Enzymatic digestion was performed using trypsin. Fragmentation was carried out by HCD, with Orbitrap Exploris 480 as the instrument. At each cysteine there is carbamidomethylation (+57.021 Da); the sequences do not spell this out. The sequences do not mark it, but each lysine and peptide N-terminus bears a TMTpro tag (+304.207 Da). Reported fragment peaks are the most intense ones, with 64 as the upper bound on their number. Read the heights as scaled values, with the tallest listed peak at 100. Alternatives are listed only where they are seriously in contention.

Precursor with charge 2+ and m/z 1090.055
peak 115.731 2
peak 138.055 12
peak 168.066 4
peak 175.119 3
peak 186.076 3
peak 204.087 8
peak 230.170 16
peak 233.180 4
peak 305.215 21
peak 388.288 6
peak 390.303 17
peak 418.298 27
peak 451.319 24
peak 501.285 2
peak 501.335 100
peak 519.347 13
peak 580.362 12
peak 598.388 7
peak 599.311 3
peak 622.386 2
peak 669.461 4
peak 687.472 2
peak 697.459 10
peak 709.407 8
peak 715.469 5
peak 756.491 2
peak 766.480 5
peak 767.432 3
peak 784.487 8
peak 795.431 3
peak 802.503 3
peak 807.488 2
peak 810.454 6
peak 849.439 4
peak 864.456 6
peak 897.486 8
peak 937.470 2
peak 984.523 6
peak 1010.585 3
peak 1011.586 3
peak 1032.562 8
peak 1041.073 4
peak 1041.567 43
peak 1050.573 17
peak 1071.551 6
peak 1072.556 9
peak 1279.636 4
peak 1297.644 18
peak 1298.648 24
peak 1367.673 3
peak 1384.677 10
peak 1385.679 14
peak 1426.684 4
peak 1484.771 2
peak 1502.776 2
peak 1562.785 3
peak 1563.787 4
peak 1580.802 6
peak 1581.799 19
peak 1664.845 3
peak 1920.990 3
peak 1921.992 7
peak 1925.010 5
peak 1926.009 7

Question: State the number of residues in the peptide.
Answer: The peptide has 14 residues.

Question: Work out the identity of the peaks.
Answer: 305.215 (whole tag); 390.303 (a1); 418.298 (b1); 451.319 (y1); 501.335 (b2-H3PO4); 580.362 (y2); 598.388 (b3-H3PO4); 599.311 (b2); 697.459 (b4-H3PO4); 709.407 (y3); 784.487 (b5-H3PO4); 795.431 (b4); 810.454 (y4); 864.456 (b5-H2O); 897.486 (y5); 984.523 (y6); 1010.585 (b7-H3PO4); 1011.586 (b7-H3PO4 13C); 1041.073 (precursor-H3PO4++); 1071.551 (y7); 1279.636 (y9-H2O); 1297.644 (y9); 1298.648 (y9 13C); 1384.677 (y10); 1385.679 (y10 13C); 1562.785 (y12-H2O); 1563.787 (y12-H2O 13C); 1580.802 (y12)

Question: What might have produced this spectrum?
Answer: LT[Phospho]PVSPESSSTEEK
Confidence: 99%

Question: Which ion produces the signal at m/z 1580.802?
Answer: Peak m/z 1580.802 -> y12: the last 12 residues (PVSPESSSTEEK), charge 1+.

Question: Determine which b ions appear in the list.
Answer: b1, b2 and b4.